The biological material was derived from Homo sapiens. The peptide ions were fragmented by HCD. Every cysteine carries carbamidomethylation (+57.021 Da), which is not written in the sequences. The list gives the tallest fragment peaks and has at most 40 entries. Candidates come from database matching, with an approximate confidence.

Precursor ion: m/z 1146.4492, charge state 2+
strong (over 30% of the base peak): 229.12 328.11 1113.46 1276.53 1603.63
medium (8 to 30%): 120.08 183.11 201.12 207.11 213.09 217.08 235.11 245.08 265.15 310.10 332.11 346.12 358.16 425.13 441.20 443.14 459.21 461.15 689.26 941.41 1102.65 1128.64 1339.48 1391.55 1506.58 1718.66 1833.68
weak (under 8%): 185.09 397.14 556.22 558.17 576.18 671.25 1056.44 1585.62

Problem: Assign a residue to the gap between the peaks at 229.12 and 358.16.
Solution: Delta = 129.04; match: glutamate (E) (residue mass 129.04).

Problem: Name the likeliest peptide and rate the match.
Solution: LDETDDPDDYGDRESGCSFV
How sure: near certain, 99%

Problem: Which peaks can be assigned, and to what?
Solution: 120.08 [F immonium], 185.09 [int DP-CO], 201.12 [a(2)], 207.11 [int SF-CO], 213.09 [int DP], 217.08 [int TD], 229.12 [b(2)], 235.11 [int SF], 245.08 [int DE], 265.15 [y(2)], 328.11 [int DDP], 332.11 [int TDD], 346.12 [int DET], 358.16 [b(3)], 441.20 [b(4)-H2O], 443.14 [int DDPD], 459.21 [b(4)], 461.15 [int DETD], 556.22 [b(5)-H2O], 671.25 [b(6)-H2O], 689.26 [b(6)], 941.41 [y(8)], 1056.44 [y(9)], 1113.46 [y(10)], 1276.53 [y(11)], 1391.55 [y(12)], 1506.58 [y(13)], 1585.62 [y(14)-H2O], 1603.63 [y(14)], 1718.66 [y(15)], 1833.68 [y(16)]

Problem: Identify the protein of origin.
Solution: Calpain-1 catalytic subunit (CAPN1, P07384), residues 401 to 420.